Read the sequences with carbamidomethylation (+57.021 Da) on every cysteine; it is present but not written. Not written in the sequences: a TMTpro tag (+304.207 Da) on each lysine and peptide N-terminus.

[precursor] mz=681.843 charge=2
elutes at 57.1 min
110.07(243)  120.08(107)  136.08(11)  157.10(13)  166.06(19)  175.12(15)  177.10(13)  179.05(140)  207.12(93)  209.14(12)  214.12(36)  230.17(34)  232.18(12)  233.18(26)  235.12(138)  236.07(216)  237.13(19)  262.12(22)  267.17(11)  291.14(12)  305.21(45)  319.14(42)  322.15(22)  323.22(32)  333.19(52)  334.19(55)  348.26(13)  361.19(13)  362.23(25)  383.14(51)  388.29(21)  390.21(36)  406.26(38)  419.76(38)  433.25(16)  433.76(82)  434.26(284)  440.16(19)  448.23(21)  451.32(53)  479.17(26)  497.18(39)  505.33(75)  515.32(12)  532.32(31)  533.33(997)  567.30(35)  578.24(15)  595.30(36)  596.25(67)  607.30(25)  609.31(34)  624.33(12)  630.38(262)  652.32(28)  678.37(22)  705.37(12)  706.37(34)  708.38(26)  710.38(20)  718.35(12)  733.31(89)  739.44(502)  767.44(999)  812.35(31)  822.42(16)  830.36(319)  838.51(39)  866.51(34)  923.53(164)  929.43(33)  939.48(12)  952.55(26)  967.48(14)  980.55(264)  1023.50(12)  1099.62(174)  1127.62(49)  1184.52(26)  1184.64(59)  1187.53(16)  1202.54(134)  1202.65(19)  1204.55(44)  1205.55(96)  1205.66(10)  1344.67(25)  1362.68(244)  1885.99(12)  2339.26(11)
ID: EVPHVGGFGC (confidence 99%)
Formula: C54[13C]7H92N14[15N]2O17S | Calculated mass: 1361.6723 Da | Intensity explained: 83% | Bond coverage: 9 of 9 | From protein: Plasma membrane calcium-transporting ATPase 3 (Atp2b3, Q64568) | Measured neutral mass: 1361.671 Da | Cleavage: one end was not made by the enzyme
Identified fragments:
ion	m/z
H immonium	110.07
F immonium	120.08
internal VG	157.10
y1	179.05
internal PH-CO	207.12
internal HV-CO	209.14
internal VGG	214.12
internal PH	235.12
y2	236.07
internal HV	237.13
internal GGF	262.12
whole tag	305.21
internal GGFG	319.14
internal VPH	334.19
internal VGGF	361.19
y3	383.14
a1	406.26
internal VPHV	433.25
b5++	433.76
b1	434.26
y4	440.16
internal PHVGG	448.23
y5	497.18
a2	505.33
b2-H2O	515.32
b2	533.33
internal PHVGGF	595.30
y6	596.25
b3	630.38
y7	733.31
a4	739.44
b4	767.44
y8	830.36
a5	838.51
b5	866.51
b6	923.53
y9	929.43
a7	952.55
b7	980.55
a8	1099.62
b8	1127.62
b9	1184.64
p	1362.68

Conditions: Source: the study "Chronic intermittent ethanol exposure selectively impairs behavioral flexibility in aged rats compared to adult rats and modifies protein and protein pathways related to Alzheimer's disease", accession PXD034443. The sample was obtained from Rattus norvegicus. Enzymatic digestion was performed using trypsin. Instrument for these spectra: Q Exactive HF.